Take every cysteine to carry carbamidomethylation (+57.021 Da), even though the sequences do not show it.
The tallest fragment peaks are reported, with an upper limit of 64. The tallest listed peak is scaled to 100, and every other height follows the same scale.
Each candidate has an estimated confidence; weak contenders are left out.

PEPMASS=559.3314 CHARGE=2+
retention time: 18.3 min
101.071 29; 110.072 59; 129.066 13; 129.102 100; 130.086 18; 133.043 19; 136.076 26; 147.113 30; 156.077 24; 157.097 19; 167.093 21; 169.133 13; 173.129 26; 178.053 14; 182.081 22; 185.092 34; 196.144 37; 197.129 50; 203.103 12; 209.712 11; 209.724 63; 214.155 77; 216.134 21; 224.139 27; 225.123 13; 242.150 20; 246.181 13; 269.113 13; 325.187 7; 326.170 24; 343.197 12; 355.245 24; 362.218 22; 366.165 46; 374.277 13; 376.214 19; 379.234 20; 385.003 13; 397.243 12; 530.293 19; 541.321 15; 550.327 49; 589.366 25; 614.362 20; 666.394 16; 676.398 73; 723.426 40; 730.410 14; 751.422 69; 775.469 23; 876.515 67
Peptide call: QLTVSSQKVK (very high)
PTMs: none
Molecular formula: C48H88N14O16
Theoretical neutral mass: 1116.6503 Da
Error: -1.8 ppm
Share of listed intensity explained: 44%
Bond coverage: 7 of 9
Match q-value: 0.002
Measured neutral mass: 1116.648 Da
Peptide ends: one end was not made by the enzyme
Order not fixed by the main ion series: Q1-L2, S6-Q7
Peak annotations:
* 101.071 = a1
* 129.102 = y1-H2O
* 130.086 = y1-NH3
* 147.113 = y1
* 214.155 = a2
* 224.139 = b2-H2O
* 225.123 = b2-NH3
* 242.150 = b2
* 246.181 = y2
* 325.187 = b3-H2O
* 326.170 = b3-NH3
* 343.197 = b3
* 374.277 = y3
* 379.234 = y7-H2O(2+)
* 550.327 = precursor-H2O(2+)
* 589.366 = y5
* 676.398 = y6
* 775.469 = y7
* 876.515 = y8

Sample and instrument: The sample was taken from Macrostomum lignano. Sample details: strain: DV1; material: adhesive footprints. Protease: chymotrypsin. These are HCD spectra acquired on Q Exactive.